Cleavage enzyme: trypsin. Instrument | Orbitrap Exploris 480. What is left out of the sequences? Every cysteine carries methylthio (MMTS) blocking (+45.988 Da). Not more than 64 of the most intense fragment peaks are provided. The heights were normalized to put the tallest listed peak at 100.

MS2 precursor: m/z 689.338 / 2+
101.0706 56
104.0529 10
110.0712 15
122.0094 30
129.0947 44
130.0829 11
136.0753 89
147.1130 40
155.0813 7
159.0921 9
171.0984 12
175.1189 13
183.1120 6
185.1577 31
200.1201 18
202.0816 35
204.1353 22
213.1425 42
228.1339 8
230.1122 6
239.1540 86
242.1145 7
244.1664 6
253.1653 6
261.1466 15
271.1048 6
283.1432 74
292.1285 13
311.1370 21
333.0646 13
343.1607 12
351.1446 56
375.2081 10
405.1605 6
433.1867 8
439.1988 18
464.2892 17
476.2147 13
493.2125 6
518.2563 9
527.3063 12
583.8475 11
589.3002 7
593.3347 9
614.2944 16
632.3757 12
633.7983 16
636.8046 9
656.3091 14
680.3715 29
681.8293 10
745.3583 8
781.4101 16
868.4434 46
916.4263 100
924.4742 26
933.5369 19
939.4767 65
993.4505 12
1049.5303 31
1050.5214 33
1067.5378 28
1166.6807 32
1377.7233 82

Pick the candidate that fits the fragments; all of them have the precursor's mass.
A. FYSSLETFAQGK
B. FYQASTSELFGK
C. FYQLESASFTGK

B, peptide FYQASTSELFGK. Matched ions (b and y): 4 for A, 11 for B and 6 for C.

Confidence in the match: confident
Fragment annotation: imm. Q 101.0706; imm. Y 136.0753; y1 147.1130; y2 204.1353; a2 283.1432; b2 311.1370; internal-STSE 405.1605; b3 439.1988; y4 464.2892; b4-NH3 493.2125; y5 593.3347; y6 680.3715; y7 781.4101; y8 868.4434; y9 939.4767; y10-H2O 1049.5303; y10-NH3 1050.5214; y10 1067.5378